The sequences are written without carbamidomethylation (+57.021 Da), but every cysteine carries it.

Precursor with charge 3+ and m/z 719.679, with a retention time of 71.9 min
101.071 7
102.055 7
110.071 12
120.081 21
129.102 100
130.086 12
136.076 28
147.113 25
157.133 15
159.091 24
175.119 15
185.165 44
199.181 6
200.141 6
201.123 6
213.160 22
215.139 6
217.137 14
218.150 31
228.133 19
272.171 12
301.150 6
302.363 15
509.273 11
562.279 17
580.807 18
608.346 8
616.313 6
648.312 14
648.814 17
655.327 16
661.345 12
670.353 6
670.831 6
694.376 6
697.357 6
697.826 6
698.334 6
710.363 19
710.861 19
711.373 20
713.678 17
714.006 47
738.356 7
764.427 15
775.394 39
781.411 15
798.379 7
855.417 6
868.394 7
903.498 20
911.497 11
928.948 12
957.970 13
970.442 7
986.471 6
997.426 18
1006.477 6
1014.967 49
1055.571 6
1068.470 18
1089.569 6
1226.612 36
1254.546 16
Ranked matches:
  KGDFSFEGEAWKNVSQEAK (confident)
Elemental formula: C96H141N25O32
From protein: Ribosomal protein S6 kinase alpha-5 (RPS6KA5, O75582)
Organism: Homo sapiens
Measured neutral mass: 2156.015 Da
Residues the ladder does not order: S5-F6, E7-G8, S15-E17
Peak annotations: 129.102 y1-H2O, 1014.967 y18²⁺, 714.006 precursor-NH3³⁺, 775.394 y7, 218.150 y2, 147.113 y1, 159.091 W immonium, 120.081 F immonium, 903.498 y8, 580.807 y10²⁺, 997.426 b9, 1068.470 b10, 713.678 precursor-H2O³⁺, 562.279 y5, 1254.546 b11, 661.345 y6, 928.948 y16²⁺, 130.086 y1-NH3, 970.442 b17²⁺, 101.071 Q immonium, 738.356 y13²⁺, 798.379 b14²⁺, 102.055 E immonium, 868.394 b8, 201.123 y2-NH3, 301.150 b3, 855.417 y15²⁺, 200.141 y2-H2O, 1089.569 y9, 986.471 y17²⁺

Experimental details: Sample organism: Homo sapiens. Recorded for this sample: material: cultured breast cancer cells; fraction: 01. The protease used was trypsin. Note that fragmentation was by HCD.